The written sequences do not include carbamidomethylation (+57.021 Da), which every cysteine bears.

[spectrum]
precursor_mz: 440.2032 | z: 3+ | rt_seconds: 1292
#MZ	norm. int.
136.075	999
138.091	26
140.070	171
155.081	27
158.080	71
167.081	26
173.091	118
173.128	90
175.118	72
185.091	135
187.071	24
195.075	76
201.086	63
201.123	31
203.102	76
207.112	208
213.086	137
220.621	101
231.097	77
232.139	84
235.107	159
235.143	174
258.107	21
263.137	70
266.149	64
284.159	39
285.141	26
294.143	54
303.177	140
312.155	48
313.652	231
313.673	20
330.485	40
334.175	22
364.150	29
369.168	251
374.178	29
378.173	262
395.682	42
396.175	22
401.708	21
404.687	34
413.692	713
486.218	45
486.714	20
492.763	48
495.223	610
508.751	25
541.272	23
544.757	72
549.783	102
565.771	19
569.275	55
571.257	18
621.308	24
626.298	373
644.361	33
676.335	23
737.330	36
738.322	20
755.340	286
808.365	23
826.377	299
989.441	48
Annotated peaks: y1 = 175.118; y2 = 232.139; y3 = 303.177; y4^2 = 220.621; y5 = 569.275; y5^2 = 285.141; y6 = 626.298; y6^2 = 313.652; y7 = 755.340; y7^2 = 378.173; y8 = 826.377; y8^2 = 413.692; y9 = 989.441; y9^2 = 495.223; y9^3 = 330.485; y10^2 = 544.757; b2 = 231.097; y7-H2O = 737.330; y7-H2O^2 = 369.168; y8-H2O = 808.365; y8-H2O^2 = 404.687; y9-H2O^2 = 486.218; y9-NH3^2 = 486.714; b2-H2O = 213.086; b3-H2O = 312.155; a2 = 203.102; int. AE-CO = 173.091; int. TV-CO = 173.128; int. EG = 187.071; int. AE = 201.086; int. TV = 201.123; int. YA-CO = 207.112; int. YA = 235.107; int. VY-CO = 235.143; int. AEG = 258.107; int. VY = 263.137; int. VYA = 334.175; int. YAE = 364.150; imm(Y) = 136.075
Call: ETVYAEGEHAGR (99%)
Mods: none; Intensity explained: 84%; Bond coverage: 10 of 11; Protein match: DUF1512 domain-containing protein (NVIE_007830, A0A060HP75); Protein positions: 243-254; Species: Nitrososphaera viennensis; Residues whose order the peaks leave open: E1-T2

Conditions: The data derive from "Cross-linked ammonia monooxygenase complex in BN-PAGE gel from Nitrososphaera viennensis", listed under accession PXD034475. The analysed material came from Nitrososphaera viennensis EN76. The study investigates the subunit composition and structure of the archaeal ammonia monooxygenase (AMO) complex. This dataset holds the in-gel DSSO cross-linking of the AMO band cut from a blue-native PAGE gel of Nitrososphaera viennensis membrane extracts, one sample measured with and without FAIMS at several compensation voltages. Sample details: strain: EN76; material: membrane protein complex (ammonia monooxygenase band); treatment: DSSO cross-linking; medium: freshwater medium with ammonium chloride and pyruvate, continuous culture; extract: DDM membrane extract, BN-PAGE band 7. Proteolysis was carried out with trypsin. Fragmentation was carried out by HCD, with Q Exactive HF as the instrument.